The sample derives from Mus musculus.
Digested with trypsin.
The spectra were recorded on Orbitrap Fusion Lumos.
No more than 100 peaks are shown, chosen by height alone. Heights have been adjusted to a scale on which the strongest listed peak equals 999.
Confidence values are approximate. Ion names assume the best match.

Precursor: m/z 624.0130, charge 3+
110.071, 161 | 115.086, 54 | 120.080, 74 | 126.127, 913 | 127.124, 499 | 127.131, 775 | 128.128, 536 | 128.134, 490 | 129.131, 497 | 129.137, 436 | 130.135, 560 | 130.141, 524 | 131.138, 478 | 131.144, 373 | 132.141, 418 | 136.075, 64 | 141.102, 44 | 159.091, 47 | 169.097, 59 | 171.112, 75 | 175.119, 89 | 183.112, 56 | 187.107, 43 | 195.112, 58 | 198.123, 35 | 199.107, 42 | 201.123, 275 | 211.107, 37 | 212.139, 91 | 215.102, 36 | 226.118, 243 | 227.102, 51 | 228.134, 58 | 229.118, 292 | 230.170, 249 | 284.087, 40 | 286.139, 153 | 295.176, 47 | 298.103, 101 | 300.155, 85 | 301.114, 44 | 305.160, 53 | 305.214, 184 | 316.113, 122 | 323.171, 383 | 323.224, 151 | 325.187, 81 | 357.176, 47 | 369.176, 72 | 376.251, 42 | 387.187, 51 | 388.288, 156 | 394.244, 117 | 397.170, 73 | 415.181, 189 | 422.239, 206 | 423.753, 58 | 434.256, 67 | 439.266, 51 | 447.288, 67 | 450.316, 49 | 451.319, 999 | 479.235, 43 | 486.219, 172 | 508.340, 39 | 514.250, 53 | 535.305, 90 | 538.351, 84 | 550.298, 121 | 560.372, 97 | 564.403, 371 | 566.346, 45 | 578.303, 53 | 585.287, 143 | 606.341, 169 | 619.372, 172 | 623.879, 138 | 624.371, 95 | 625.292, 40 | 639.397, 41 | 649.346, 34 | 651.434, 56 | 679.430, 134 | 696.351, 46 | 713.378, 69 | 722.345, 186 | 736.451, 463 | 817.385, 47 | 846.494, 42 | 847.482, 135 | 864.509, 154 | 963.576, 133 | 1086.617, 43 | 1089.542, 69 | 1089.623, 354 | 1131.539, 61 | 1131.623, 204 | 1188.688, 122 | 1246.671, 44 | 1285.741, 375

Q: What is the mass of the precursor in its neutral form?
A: The m/z less the proton mass (1.00728), all multiplied by 3, is 1869.017 Da.

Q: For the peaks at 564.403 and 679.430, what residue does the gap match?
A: Taking the difference yields 115.027, in agreement with aspartate (D), residue mass 115.027.

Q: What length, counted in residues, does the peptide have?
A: A total of 15 residues.

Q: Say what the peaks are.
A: tag reporter at 126.13 | tag reporter at 127.12 | tag reporter at 127.13 | tag reporter at 128.13 | tag reporter at 128.13 | tag reporter at 129.13 | tag reporter at 129.14 | tag reporter at 130.14 | tag reporter at 130.14 | tag reporter at 131.14 | tag reporter at 131.14 | tag reporter at 132.14 | a2 at 201.12 | b2-H2O at 211.11 | b2 at 229.12 | internal-ADV at 286.14 | internal-EAD-H2O at 298.10 | b3 at 300.16 | internal-QGD at 301.11 | intact tag at 305.21 | internal-EAD at 316.11 | internal-PPQ at 323.17 | internal-PQV at 325.19 | internal-ADVA at 357.18 | a4 at 387.19 | b4-H2O at 397.17 | b4 at 415.18 | internal-PPQV at 422.24 | y5-H2O^2+ at 423.75 | y1 at 451.32 | b5 at 514.25 | internal-PPQVQ at 550.30 | y2 at 564.40 | b6 at 585.29 | internal-PQVQGD at 625.29 | y3 at 679.43 | y4 at 736.45 | y5-H2O at 846.49 | y5-NH3 at 847.48 | y5 at 864.51 | y6 at 963.58 | y8 at 1188.69 | y9 at 1285.74

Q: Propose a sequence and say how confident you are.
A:
1. VEADVAPPQVQGDLK[TMTpro] (99%)

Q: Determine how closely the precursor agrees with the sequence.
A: That is an error of +0.2 ppm, since the calculated m/z is 624.0129.

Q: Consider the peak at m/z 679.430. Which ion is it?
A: The m/z 679.430 peak is y3, meaning the last 3 residues (DLK), charge 1+.

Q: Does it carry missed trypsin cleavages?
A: The peptide contains none.

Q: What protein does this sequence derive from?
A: AHNAK nucleoprotein 2 (Ahnak2, A0A7N9VR94), residues 525 to 539.